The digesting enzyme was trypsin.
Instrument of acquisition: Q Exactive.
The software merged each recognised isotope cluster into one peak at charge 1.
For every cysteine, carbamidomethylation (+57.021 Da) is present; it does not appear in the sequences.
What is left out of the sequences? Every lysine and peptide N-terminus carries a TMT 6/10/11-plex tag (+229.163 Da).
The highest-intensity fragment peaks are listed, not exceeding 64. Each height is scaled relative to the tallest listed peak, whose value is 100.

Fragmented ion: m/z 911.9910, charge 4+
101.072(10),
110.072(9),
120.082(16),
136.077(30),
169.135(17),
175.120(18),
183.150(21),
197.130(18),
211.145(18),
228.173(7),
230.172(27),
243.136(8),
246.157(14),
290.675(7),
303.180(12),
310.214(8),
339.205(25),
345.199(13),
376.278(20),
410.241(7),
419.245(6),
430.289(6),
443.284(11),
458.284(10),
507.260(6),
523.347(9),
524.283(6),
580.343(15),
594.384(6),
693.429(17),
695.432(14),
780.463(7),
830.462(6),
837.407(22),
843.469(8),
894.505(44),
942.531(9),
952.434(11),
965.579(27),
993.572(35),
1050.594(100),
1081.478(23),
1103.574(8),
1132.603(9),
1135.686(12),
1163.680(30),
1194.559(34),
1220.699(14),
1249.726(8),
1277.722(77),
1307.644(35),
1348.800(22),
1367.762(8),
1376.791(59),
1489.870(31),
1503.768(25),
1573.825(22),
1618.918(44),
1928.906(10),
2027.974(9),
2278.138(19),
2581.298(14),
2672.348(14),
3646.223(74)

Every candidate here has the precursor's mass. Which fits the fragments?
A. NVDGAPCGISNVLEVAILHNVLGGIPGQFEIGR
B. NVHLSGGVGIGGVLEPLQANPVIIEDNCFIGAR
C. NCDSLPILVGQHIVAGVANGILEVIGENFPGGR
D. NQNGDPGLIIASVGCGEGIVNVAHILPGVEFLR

Option B. Compare the matched b and y ions: 2 for A, 24 for B, 1 for C and 1 for D.

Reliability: 99%
Labelled peaks:
101.072 → immonium Q
110.072 → immonium H
120.082 → immonium F
169.135 → internal PV-CO
175.120 → y1
183.150 → internal PL-CO
197.130 → internal PV
211.145 → internal PL
230.172 → whole tag
243.136 → internal LE
246.157 → y2
290.675 → b3²⁺
303.180 → y3
310.214 → internal PVI
339.205 → internal PLQ
410.241 → b6-H2O²⁺
419.245 → b6²⁺
443.284 → b2
524.283 → internal PLQAN
580.343 → b3
693.429 → b4
780.463 → b5
837.407 → y7
894.505 → b7
952.434 → y8
965.579 → a8
993.572 → b8
1050.594 → b9
1081.478 → y9
1135.686 → a10
1163.680 → b10
1194.559 → y10
1220.699 → b11
1249.726 → a12
1277.722 → b12
1307.644 → y11
1348.800 → a13
1376.791 → b13
1489.870 → b14
1503.768 → y13
1618.918 → b15